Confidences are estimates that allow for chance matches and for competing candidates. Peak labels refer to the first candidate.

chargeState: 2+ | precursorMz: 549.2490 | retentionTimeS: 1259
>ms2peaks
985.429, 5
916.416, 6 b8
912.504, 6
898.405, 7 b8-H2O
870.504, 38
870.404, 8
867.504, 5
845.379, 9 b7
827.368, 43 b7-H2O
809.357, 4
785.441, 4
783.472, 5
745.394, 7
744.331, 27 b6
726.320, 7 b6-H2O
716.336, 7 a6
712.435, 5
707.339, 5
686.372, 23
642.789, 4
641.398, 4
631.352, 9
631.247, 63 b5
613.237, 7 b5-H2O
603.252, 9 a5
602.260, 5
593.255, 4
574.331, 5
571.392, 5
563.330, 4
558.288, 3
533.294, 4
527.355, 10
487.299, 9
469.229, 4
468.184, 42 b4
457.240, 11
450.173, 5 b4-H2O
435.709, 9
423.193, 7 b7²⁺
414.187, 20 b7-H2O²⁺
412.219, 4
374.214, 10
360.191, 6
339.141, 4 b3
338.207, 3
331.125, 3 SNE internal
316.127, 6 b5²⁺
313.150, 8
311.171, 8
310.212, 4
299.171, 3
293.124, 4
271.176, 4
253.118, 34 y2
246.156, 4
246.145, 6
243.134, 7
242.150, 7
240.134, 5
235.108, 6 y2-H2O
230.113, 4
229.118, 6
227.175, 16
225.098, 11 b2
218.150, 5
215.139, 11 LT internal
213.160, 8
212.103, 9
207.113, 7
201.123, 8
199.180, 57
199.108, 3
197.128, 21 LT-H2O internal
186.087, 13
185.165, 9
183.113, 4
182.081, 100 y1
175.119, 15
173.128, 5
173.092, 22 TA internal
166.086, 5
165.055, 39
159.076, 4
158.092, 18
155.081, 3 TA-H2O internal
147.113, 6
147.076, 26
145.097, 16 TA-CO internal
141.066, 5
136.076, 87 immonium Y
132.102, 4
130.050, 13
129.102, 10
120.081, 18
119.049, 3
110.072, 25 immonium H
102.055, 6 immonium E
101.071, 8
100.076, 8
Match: HSNEYLTAY, probability 99%
Elemental formula: C49H68N12O17; Theoretical neutral mass: 1096.4825 Da; Precursor error: +0.8 ppm; Cleavages seen: 7 of 8; Specificity: one end was not made by the enzyme

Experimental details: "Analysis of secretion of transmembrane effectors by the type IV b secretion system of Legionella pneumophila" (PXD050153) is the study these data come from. Organism of origin: Legionella pneumophila. The proteins had been digested by trypsin. The instrument in this experiment was Q Exactive; ions were fragmented by HCD.